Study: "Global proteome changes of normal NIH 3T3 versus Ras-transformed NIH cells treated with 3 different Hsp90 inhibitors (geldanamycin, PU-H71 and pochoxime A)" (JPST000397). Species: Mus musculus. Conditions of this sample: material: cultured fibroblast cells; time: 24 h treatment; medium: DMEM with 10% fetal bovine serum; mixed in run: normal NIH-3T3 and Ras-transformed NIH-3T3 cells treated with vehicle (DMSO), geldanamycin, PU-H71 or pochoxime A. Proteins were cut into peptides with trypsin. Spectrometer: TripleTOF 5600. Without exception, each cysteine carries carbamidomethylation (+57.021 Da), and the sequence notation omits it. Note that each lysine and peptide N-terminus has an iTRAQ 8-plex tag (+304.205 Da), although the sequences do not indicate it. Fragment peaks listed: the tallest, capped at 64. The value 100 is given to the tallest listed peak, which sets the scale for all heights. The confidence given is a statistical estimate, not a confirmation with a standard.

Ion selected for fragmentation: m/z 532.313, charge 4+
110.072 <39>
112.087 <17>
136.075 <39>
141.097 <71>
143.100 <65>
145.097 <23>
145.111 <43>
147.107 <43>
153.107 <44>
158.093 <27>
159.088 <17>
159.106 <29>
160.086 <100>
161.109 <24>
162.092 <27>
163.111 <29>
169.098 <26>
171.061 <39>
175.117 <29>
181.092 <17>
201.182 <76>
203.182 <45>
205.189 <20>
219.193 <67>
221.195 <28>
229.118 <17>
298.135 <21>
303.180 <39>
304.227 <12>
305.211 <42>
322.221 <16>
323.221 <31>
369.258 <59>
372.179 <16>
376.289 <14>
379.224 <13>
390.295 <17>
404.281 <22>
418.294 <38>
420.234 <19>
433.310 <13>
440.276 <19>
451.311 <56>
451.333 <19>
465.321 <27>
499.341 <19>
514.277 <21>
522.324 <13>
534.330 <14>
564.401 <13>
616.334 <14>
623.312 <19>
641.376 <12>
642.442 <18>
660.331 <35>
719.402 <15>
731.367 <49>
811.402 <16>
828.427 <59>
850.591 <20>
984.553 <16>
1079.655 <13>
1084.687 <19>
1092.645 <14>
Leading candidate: KLFSLTPAEVEQR
Probability: 99%
Modifications: only the fixed ones
Molecular formula: C82[13C]14H160N24[15N]2O27
Bonds covered: 9 of 12
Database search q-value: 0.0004
Observed mass: 2125.223 Da
Residues whose order the peaks leave open: L5-T6, E9-E11
Peaks accounted for: 112.087 imm(R-NH3), 158.093 y1-NH3, 175.117 y1, 303.180 y2, 305.211 cleaved tag, 369.258 b1²⁺, 499.341 b3²⁺, 534.330 b4-NH3²⁺, 660.331 y5, 731.367 y6, 811.402 y7-NH3, 828.427 y7, 850.591 b2, 1084.687 b4